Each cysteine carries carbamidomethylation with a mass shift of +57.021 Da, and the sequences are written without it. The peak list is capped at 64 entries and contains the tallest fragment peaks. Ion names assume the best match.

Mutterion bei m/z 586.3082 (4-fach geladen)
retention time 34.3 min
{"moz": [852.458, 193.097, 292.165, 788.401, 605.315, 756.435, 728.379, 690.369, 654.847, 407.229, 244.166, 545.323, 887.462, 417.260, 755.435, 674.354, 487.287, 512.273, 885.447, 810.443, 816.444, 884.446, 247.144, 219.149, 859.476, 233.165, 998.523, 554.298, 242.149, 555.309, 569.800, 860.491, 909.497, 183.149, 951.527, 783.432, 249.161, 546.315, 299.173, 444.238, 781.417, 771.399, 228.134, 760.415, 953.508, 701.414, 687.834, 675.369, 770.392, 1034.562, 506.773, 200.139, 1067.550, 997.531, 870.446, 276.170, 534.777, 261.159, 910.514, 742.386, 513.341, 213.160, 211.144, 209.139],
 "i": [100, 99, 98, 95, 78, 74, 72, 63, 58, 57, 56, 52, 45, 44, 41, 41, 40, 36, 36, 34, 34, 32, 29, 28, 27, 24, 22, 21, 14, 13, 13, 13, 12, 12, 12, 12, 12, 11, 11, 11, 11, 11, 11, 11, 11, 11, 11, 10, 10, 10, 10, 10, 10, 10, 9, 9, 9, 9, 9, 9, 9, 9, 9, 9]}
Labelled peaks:
701.414,y7
816.444,y8
953.508,y9
1067.550,y10
569.800,y11^2+
605.315,y12^2+
654.847,y13^2+
728.379,y14^2+
417.260,b3
545.323,b4
674.354,b5
788.401,b6
887.462,b7
444.238,b7^2+
1034.562,b8
998.523,b18^2+
770.392,b6-18
870.446,b7-17
884.446,b16-18^2+
859.476,a7
781.417,p^3+
242.149,internal VAA
Top candidate: RFIQENVFVAANHN(+0.98)GSPLSIK (confidence 90%)
Modifications: deamidation on N14
Molecular formula: C105H164N30O31
Precursor mass error: -6.0 ppm
Species: Homo sapiens

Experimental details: Species sampled: Homo sapiens. Sample conditions: run type: fraction series; strain: MHCC97H; material: cells; health: hepatocellular carcinoma; method: Q Exactive, data-dependent LC-MS/MS; fraction: fraction 12. Acquired with HCD fragmentation.